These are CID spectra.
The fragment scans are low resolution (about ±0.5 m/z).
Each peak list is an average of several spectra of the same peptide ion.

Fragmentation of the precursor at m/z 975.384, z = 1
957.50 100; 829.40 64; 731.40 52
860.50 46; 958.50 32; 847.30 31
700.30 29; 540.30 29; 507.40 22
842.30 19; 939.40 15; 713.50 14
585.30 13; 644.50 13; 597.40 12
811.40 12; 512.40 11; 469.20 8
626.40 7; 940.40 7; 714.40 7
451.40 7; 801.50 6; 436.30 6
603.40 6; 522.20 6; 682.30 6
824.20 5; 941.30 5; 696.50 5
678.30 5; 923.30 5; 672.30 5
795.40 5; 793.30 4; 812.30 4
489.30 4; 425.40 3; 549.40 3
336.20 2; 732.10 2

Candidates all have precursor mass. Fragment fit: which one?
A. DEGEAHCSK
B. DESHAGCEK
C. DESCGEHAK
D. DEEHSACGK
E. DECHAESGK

Final answer: B, DESHAGCEK. Matching b and y ions: 3 for A, 10 for B, 4 for C, 3 for D and 3 for E.

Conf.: 99%
Peaks accounted for: y4 at 436.30 | y5 at 507.40 | a5 at 512.40 | b5 at 540.30 | b6 at 597.40 | y6 at 644.50 | b7-H2O at 682.30 | b7 at 700.30 | y7-H2O at 713.50 | y7-H2O isotope at 714.40 | y7 at 731.40 | b8-H2O at 811.40 | b8-H2O isotope at 812.30 | b8 at 829.40 | y8 at 860.50 | precursor-H2O at 957.50